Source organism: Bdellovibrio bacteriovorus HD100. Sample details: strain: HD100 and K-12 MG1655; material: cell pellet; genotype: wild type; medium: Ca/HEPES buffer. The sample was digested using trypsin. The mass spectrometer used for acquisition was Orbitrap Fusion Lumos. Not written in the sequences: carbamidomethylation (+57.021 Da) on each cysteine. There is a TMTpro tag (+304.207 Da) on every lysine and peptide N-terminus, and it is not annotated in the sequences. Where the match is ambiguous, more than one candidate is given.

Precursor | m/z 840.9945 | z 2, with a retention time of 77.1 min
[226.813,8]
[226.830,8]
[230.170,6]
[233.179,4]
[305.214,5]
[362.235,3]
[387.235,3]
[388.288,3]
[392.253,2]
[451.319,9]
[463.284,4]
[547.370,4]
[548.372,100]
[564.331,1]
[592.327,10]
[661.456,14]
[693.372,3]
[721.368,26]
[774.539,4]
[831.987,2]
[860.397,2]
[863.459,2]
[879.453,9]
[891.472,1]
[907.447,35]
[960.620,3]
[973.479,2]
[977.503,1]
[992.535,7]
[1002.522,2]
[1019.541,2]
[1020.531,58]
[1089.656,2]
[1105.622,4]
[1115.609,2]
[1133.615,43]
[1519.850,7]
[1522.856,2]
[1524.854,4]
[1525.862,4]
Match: GTEEWLIPK (confidence 99%)
Mods: only the fixed ones
Molecular formula: C66[13C]14H127N13[15N]4O21
Calculated monoisotopic mass: 1679.9744 Da
Precursor mass error: +0.1 ppm
Explained intensity: 84%
Bond coverage: 8 of 8
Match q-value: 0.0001
Order not fixed by the main ion series: none
Identified fragments: 305.21 is intact tag, 362.24 is b1, 451.32 is y1, 463.28 is b2, 548.37 is y2, 564.33 is a3, 592.33 is b3, 661.46 is y3, 693.37 is a4, 721.37 is b4, 774.54 is y4, 831.99 is prec-H2O²⁺, 879.45 is a5, 907.45 is b5, 960.62 is y5, 992.54 is a6, 1002.52 is b6-H2O, 1020.53 is b6, 1089.66 is y6, 1105.62 is a7, 1115.61 is b7-H2O, 1133.62 is b7